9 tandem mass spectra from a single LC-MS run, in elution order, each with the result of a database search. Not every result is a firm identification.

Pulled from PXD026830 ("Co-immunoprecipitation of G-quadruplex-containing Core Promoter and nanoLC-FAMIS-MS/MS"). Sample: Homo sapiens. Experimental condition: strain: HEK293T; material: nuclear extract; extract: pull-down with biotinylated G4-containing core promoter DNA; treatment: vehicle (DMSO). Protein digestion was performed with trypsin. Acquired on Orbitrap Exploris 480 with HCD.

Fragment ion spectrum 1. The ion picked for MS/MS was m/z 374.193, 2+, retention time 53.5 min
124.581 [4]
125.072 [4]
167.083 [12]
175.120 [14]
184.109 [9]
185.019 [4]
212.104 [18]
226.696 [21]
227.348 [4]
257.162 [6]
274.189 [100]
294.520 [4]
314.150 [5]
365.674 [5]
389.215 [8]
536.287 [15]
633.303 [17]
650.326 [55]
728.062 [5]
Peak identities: 175.120 (y1), 184.109 (a3), 212.104 (b3), 389.215 (y3), 536.287 (y4), 633.303 (y6-NH3), 650.326 (y6)
Candidates: {"PGGFVDR": "95%"}
Neutral mass: 746.371 Da; Termini: one end was not made by the enzyme; Order not fixed by the main ion series: V5-D6

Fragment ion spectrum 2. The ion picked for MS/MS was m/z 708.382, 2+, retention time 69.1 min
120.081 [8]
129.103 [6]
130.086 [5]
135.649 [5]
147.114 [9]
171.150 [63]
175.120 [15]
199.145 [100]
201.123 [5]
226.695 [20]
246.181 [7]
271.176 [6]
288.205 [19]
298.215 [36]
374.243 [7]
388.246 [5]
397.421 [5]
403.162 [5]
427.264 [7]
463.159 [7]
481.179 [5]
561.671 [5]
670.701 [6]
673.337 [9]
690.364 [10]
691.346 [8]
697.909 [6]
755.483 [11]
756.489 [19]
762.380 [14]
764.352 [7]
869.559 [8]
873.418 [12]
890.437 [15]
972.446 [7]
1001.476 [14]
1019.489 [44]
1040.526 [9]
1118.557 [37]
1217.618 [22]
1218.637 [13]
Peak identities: 120.081 (imm. F), 129.103 (y1-H2O), 130.086 (y1-NH3), 147.114 (y1), 171.150 (a2), 199.145 (b2), 246.181 (y2), 298.215 (b3), 374.243 (y3), 762.380 (y7), 873.418 (y8-NH3), 890.437 (y8), 1001.476 (y9-H2O), 1019.489 (y9), 1118.557 (y10), 1217.618 (y11)
Candidates: {"VVVVEQN(-nh3)GSFQVK": "65%"}
Neutral mass: 1414.749 Da

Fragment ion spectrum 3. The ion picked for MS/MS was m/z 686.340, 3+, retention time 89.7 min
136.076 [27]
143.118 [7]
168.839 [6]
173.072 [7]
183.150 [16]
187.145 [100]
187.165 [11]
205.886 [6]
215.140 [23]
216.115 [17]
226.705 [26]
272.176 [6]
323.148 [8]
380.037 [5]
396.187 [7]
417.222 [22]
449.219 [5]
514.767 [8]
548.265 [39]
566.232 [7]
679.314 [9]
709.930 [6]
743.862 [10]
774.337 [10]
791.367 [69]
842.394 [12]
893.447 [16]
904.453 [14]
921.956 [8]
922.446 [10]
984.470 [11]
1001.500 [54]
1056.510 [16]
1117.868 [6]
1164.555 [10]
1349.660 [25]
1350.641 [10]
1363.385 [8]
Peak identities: 136.076 (imm. Y), 187.145 (a2), 215.140 (b2), 323.148 (internal-QHG), 396.187 (y5^2), 417.222 (y3), 743.862 (y11^2), 774.337 (y5-NH3), 791.367 (y5), 893.447 (b8), 904.453 (y6), 921.956 (y14^2), 984.470 (y7-NH3), 1001.500 (y7), 1056.510 (b9), 1164.555 (y8), 1349.660 (y10)
Candidates: {"TLLDQHGQYPIWM(cam)NQR": "30%"}
Neutral mass: 2055.998 Da

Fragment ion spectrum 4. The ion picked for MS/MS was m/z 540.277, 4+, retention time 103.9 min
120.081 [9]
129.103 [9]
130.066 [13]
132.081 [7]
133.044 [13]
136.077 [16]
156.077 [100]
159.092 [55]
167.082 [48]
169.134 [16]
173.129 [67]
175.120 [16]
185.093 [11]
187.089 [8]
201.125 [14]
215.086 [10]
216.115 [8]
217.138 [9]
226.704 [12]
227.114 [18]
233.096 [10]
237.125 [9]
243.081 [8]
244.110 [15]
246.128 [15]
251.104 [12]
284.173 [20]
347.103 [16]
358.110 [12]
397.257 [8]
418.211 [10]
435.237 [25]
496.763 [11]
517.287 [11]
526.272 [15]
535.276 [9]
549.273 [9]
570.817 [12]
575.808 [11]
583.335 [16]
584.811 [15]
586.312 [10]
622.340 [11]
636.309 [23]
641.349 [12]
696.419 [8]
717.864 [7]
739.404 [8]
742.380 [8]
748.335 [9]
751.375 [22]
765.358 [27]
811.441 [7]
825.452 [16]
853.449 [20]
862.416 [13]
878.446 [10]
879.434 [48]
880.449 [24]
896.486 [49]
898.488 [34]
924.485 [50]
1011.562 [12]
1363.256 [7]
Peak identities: 129.103 (y1-H2O), 133.044 (imm. C(cam)), 159.092 (imm. W), 284.173 (y2), 397.257 (y3), 583.335 (y4), 696.419 (y5), 811.441 (y6), 898.488 (y7), 1011.562 (y8)
Candidates: {"WLIKEMDAC(cam)LSDIWLHK": "90%"}
Neutral mass: 2157.079 Da; Termini: one end was not made by the enzyme; Order not fixed by the main ion series: W1-C9, H16-K17

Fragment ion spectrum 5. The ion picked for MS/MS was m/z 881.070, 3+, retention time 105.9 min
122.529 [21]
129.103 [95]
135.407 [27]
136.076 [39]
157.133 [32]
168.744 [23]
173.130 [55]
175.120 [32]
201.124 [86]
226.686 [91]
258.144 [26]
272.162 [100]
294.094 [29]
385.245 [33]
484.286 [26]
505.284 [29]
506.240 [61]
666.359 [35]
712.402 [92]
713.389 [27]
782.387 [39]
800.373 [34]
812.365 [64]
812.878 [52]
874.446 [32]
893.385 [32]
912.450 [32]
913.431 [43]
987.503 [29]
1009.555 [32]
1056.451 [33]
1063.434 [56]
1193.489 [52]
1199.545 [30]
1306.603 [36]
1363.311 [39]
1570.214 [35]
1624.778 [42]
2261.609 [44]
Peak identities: 136.076 (imm. Y), 173.130 (a2), 175.120 (y1), 201.124 (b2), 272.162 (b3), 385.245 (b4), 812.365 (y13^2), 1056.451 (y8), 1063.434 (y17-NH3^2), 1193.489 (y9), 1306.603 (y10)
Candidates: {"SIALLQC(cam)AC(cam)PGYLHC(cam)NEYDSLR via the M+1 peak": "85%"}
Neutral mass: 2640.188 Da (M+1 peak); Order not fixed by the main ion series: S1-I2, L5-C9, P10-Y12, C15-L21

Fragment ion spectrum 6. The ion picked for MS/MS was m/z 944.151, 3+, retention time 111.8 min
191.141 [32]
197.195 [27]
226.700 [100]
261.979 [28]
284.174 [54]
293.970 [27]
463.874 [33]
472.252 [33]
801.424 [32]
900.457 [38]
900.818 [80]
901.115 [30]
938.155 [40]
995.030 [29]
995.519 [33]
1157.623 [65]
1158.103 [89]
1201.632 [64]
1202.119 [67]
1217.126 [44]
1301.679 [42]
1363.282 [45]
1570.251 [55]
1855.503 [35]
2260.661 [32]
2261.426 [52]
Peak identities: 284.174 (y2), 472.252 (y4), 938.155 (prec-H2O^3), 995.519 (y16^2), 1158.103 (y19^2), 1301.679 (y22^2)
Candidates: {"MPSLSPIDKN(deam)WPSRPYLFLDSTHK": "70%"}
Neutral mass: 2829.431 Da

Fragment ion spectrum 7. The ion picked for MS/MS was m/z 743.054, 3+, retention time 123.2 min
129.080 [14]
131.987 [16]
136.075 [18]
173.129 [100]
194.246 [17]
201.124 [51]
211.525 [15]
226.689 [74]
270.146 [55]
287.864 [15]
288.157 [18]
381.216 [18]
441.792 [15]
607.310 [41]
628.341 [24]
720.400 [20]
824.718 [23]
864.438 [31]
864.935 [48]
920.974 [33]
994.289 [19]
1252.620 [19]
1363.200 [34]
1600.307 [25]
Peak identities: 136.075 (imm. Y), 173.129 (a2), 201.124 (b2), 270.146 (b3-H2O), 288.157 (b3), 381.216 (y3), 607.310 (y5), 720.400 (y6), 864.438 (y16^2), 864.935 (y16^2+i), 920.974 (y17^2), 1252.620 (y11)
Candidates: {"SLSVLSSSTIIANPDIPEAYK with a sodium ion in place of a proton (+21.982 Da) (unlocalised)": "40%"}
Neutral mass: 2226.140 Da

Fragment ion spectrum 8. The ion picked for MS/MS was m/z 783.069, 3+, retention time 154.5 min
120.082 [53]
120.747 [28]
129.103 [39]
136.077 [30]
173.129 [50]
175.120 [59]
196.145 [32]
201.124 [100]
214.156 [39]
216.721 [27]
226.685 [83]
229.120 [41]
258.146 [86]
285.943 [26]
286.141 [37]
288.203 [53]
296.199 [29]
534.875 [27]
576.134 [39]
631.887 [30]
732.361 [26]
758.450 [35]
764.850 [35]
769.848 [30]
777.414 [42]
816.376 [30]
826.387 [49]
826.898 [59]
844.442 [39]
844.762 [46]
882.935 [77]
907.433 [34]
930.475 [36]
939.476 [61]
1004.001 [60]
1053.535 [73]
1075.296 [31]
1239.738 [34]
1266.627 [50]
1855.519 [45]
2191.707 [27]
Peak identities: 175.120 (y1), 214.156 (a2), 769.848 (y13^2), 826.387 (y14^2), 844.442 (y7), 882.935 (y15^2), 930.475 (y16-H2O^2), 939.476 (y16^2), 1004.001 (y17^2), 1053.535 (y18^2)
Candidates: {"QLVEIILTAC(cam)PQDLIQAEDR plus a sodium ion in place of a proton (+21.982 Da), site not determined": "40%"}
Neutral mass: 2346.185 Da

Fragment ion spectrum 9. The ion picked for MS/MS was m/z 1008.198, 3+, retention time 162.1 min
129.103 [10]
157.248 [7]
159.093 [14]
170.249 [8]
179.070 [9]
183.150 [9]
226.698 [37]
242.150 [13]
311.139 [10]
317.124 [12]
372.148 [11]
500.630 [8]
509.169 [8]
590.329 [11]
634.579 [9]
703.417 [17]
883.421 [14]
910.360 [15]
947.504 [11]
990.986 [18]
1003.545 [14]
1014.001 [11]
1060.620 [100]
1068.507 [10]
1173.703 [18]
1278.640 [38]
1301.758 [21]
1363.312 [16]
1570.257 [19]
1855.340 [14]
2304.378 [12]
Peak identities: 372.148 (b3), 590.329 (y5), 703.417 (y6), 910.360 (b8-NH3), 1060.620 (y9), 1173.703 (y10), 1301.758 (y11)
Candidates: {"QNEQQNQGPPALNSTIQLPFIIINTSR via the M+1 peak": "60%"}
Neutral mass: 3021.572 Da (M+1 peak)